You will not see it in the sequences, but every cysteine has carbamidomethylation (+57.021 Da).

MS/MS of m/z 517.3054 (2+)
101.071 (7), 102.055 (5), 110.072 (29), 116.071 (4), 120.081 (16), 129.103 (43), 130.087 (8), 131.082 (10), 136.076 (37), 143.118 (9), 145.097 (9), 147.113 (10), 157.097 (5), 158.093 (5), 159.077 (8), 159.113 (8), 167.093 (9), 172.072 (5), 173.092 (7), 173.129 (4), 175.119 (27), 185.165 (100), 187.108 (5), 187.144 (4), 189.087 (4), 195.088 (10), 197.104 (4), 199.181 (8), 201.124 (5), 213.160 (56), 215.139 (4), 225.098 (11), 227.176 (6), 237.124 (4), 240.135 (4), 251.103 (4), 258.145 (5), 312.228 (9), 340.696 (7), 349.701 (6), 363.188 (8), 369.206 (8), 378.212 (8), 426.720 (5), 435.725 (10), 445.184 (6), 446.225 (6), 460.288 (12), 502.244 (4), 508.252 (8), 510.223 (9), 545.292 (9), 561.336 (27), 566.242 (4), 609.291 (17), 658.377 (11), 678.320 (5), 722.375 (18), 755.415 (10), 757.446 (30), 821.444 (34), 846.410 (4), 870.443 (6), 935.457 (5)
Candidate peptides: {"VIVLVM(ox)SEK": "near certain"}
Modifications: oxidation on M6; Molecular formula: C46H84N10O14S; Matched intensity: 48%; Cleavages seen: 6 of 8; Residues the ladder does not order: V1-I2, S7-E8
Labelled peaks: y1 at 147.113; y3 at 363.188; y4 at 510.223; y5 at 609.291; y6 at 722.375; y7 at 821.444; b2 at 213.160; b3 at 312.228; y1-H2O at 129.103; y1-NH3 at 130.087; y2-H2O at 258.145; y4-CH4SO at 446.225; y5-CH4SO at 545.292; y6-CH4SO at 658.377; y7-CH4SO at 757.446; a2 at 185.165; imm(E) at 102.055

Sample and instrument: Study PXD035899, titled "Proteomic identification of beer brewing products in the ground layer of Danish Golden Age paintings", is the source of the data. Sample conditions: material: painting ground layer (canvas). Proteins were digested with trypsin. Instrument: Q Exactive HF; fragmentation: HCD.